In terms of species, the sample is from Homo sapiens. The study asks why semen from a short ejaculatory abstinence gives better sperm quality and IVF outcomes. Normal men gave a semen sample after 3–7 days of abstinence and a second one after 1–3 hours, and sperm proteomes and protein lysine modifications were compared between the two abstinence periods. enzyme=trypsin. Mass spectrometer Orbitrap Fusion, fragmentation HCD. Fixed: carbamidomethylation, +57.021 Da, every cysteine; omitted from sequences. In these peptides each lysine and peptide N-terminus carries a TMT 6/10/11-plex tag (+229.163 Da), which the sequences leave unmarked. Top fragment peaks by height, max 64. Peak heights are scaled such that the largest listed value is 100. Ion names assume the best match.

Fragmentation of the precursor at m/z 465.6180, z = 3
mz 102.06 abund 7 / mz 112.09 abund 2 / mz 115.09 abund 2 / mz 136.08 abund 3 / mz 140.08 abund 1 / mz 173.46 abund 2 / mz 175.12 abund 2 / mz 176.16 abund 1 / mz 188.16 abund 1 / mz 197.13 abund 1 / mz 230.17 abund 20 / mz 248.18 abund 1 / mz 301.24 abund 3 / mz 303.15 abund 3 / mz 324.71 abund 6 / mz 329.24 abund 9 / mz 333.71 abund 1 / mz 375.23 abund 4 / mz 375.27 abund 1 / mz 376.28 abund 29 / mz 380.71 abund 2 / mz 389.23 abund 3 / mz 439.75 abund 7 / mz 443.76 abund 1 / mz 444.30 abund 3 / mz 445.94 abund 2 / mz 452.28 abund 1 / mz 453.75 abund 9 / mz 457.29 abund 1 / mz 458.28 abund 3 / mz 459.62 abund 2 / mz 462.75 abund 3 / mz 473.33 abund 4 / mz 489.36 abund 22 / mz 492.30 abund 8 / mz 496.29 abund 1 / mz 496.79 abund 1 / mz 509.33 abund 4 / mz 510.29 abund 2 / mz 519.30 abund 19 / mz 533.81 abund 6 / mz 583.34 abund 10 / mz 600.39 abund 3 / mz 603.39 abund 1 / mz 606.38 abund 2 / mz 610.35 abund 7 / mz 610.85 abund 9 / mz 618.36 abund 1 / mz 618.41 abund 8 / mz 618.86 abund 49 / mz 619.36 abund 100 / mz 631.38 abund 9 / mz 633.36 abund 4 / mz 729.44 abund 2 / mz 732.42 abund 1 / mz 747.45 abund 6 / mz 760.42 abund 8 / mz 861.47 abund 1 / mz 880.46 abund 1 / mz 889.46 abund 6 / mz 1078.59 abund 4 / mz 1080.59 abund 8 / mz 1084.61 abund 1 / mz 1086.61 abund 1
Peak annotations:
102.06,E immonium
112.09,R-NH3 immonium
136.08,Y immonium
230.17,cleaved tag
301.24,a1+
324.71,b3++
329.24,b1+
376.28,y1+
380.71,b4-NH3++
389.23,b4++
443.76,y5-NH3++
452.28,y5++
453.75,b5++
459.62,p-H2O+++
489.36,y2+
492.30,b2+
510.29,b6++
533.81,y6++
600.39,y3-H2O+
618.41,y3+
631.38,b3-NH3+
729.44,y4-H2O+
747.45,y4+
760.42,b4-NH3+
889.46,b5-NH3+
First choice: VYREELK - 0.99
Modifications: only the fixed ones | Calculated monoisotopic mass: 1393.8335 Da | Bonds covered: 6 of 6 | Species: Homo sapiens | Precursor neutral mass: 1393.832 Da | Order not shown by the fragments: none